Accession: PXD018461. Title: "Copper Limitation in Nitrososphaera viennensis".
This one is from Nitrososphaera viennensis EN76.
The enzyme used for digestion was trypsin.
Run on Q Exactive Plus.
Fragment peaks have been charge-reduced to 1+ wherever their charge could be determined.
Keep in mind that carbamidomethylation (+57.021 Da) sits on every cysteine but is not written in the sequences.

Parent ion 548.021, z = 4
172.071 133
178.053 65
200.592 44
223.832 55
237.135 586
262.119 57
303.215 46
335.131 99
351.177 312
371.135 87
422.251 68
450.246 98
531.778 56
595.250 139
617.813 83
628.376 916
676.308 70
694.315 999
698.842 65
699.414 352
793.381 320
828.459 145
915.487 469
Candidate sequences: {"VHNVEDVYGNFSEAPVERK": "99%"}
Mods: none
Calculated monoisotopic mass: 2188.0549 Da
Explained intensity: 89%
Cleavages seen: 11 of 18
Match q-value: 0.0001
Protein match: Putative FAD-dependent, fixCX-like electron-transfer flavoprotein (fixC, A0A060HIH7)
Taxon: Nitrososphaera viennensis
Neutral mass: 2188.055 Da
Residues whose order the peaks leave open: V1-H2, E5-D6, Y8-N10, P15-E17, R18-K19
Fragment assignments:
  303.22 y2
  628.38 y5
  699.41 y6
  828.46 y7
  915.49 y8
  531.78 y9++
  698.84 y12++
  237.14 b2
  351.18 b3
  450.25 b4
  694.32 b6
  793.38 b7
  676.31 b6-H2O
  422.25 a4
  172.07 internal GN
  262.12 internal NF